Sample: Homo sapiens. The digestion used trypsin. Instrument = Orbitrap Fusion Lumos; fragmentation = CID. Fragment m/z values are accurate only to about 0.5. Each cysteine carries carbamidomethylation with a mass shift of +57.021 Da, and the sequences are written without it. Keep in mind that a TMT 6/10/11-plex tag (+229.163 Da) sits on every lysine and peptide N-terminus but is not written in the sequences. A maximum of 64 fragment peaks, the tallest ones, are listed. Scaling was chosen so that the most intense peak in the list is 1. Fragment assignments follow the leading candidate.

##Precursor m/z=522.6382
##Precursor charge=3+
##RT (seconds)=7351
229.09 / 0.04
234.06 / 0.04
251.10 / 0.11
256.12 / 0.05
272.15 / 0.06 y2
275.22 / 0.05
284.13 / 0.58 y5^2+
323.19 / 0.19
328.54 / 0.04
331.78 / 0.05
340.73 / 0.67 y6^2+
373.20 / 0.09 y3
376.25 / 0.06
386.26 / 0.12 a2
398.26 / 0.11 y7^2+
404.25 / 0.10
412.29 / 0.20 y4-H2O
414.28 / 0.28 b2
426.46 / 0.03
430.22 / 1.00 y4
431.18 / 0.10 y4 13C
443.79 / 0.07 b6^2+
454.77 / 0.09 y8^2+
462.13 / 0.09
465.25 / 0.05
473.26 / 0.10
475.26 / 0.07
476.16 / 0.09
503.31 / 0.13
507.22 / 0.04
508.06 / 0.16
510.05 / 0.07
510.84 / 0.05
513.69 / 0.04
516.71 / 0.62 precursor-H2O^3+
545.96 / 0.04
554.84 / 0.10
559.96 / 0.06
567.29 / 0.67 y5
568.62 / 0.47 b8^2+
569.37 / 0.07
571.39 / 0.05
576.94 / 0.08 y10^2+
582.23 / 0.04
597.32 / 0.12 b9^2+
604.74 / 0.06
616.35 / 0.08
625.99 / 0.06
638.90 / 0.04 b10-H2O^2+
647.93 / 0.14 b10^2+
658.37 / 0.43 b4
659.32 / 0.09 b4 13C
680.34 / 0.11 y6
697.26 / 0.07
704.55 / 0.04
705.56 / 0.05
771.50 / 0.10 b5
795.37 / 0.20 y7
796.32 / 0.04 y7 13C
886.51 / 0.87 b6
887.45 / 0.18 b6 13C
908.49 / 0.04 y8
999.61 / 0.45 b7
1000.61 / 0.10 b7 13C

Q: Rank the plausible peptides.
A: ALPFLDLHGTPR
Estimated confidence: almost certain

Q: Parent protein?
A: Negative elongation factor B (NELFB, Q8WX92), residues 47 to 58.